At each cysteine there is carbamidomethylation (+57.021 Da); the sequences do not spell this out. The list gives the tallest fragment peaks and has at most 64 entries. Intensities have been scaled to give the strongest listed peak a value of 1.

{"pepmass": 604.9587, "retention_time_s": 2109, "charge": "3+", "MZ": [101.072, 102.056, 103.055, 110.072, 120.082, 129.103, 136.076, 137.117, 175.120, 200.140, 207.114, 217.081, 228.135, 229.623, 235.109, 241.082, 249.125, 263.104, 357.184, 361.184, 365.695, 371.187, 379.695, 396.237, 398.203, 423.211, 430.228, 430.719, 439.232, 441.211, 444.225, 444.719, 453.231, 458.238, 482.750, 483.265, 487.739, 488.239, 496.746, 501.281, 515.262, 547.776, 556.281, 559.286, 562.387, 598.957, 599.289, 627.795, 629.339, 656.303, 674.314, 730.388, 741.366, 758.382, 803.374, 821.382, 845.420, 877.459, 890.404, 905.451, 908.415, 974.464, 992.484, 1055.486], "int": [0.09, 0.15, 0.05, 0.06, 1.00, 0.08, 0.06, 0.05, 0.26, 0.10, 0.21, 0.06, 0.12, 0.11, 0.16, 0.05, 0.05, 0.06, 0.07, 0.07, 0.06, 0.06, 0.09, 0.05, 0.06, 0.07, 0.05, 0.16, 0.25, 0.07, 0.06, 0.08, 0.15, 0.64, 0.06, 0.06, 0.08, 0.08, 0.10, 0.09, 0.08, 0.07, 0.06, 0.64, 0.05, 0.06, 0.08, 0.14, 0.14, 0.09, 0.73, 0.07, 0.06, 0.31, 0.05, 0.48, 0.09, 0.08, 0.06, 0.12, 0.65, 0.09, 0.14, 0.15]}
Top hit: RKSEQEFSFDTPADR, probability 99%
Modifications: none; Molecular formula: C77H117N23O28; Calculated mass: 1811.8438 Da; Precursor mass error: +5.7 ppm; Matched intensity: 79%; Cleavages seen: 10 of 14; Protein: Protein SCAF11 (SCAF11, Q99590); Measured neutral mass: 1811.854 Da
Annotated peaks:
101.072	imm Q
102.056	imm E
120.082	imm F
175.120	y1
207.114	internal FS-CO
217.081	internal SE
229.623	y4^2
235.109	internal FS
263.104	internal FD
361.184	y3
379.695	b6^2
441.211	y4-NH3
444.225	b7-H2O^2
444.719	b7-NH3^2
453.231	b7^2
458.238	y4
483.265	b4-H2O
487.739	b8-H2O^2
488.239	b8-H2O^2 isotope
496.746	b8^2
501.281	b4
559.286	y5
598.957	parent-H2O^3
599.289	parent-NH3^3
627.795	b10^2
629.339	b5
656.303	y6-H2O
674.314	y6
730.388	a6
758.382	b6
803.374	y7-H2O
821.382	y7
877.459	a7
890.404	y8-H2O
905.451	b7
908.415	y8
992.484	b8
1055.486	y9

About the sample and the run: The sample was sourced from Homo sapiens. Experimental condition: extract: whole proteome; method: triplex SILAC (light/medium/heavy), basic reversed-phase fractionation, Q Exactive; silac mix: light DMSO, medium lenalidomide 1 uM, heavy lenalidomide 10 uM; fraction: 15. Enzymatic digestion was performed using trypsin. Method used for fragmentation: HCD.